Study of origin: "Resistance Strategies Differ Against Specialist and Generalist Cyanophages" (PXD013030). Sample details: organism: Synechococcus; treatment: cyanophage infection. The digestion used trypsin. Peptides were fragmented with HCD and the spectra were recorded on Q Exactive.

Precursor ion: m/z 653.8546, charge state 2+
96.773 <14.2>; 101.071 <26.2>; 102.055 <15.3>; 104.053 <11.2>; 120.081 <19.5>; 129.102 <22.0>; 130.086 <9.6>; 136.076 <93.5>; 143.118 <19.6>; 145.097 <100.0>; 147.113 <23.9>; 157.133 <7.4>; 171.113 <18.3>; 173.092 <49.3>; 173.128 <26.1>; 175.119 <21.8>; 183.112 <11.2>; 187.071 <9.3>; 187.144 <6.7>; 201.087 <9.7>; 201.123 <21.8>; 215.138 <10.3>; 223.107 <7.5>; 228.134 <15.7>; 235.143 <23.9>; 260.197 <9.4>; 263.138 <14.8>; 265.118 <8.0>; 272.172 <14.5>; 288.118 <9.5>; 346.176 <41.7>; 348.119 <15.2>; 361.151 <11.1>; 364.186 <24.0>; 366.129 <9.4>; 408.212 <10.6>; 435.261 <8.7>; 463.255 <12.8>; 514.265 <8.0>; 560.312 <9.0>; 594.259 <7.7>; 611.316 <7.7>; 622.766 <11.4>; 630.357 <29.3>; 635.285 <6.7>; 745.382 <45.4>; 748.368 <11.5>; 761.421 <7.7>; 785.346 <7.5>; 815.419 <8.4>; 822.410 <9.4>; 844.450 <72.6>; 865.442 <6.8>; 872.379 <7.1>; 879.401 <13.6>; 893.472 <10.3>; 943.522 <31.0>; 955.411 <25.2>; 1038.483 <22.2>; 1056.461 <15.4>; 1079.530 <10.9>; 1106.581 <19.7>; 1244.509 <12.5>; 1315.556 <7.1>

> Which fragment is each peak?
175.119 [y1 +R], 630.357 [y6], 745.382 [y7 +D], 844.450 [y8 +V], 943.522 [y9 +V], 1106.581 [y10 +Y], 201.123 [b2 +VT], 364.186 [b3 +Y], 463.255 [b4 +V], 183.112 [b2-H2O], 346.176 [b3-H2O], 173.128 [a2], 435.261 [a4], 102.055 [imm(E)], 136.076 [imm(Y)]

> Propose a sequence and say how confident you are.
- VTYVVDGEGVIR (confidence 0.99)

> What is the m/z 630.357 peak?
m/z: 630.357 | Ion: y6 | Description: the last 6 residues (GEGVIR), charge 1+

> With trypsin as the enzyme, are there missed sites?
There are none.